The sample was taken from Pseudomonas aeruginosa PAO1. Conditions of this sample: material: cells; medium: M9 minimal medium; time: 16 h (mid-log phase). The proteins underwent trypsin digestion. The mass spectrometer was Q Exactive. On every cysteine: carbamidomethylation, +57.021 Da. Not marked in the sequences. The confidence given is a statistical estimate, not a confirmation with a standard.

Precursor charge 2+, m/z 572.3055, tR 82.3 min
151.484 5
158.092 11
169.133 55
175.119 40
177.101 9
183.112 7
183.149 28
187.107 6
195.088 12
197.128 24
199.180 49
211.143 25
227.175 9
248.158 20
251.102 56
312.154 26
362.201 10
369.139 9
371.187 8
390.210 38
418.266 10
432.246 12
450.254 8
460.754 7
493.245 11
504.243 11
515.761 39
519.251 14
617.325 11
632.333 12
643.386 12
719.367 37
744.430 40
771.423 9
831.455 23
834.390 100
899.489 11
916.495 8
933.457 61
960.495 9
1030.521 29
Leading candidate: LPVDSLESAGR (confidence 0.99)
Formula: C48H82N14O18
Calculated monoisotopic mass: 1142.5932 Da
Precursor error: +2.9 ppm
Explained intensity: 58%
Bonds covered: 8 of 10
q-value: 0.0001
Protein match: Ribokinase (rbsK, Q9I2F4)
Position in protein: 196-206
Observed mass: 1142.596 Da
Ions assigned: y8 = 834.390, y9 = 933.457, internal PV-CO = 169.133, y1 = 175.119, y10 2+ = 515.761, y4 = 390.210, y7 = 719.367, y10 = 1030.521, a2 = 183.149, internal PVD = 312.154, b2 = 211.143, internal PV = 197.128, y5 = 519.251, y6 = 632.333, y1-NH3 = 158.092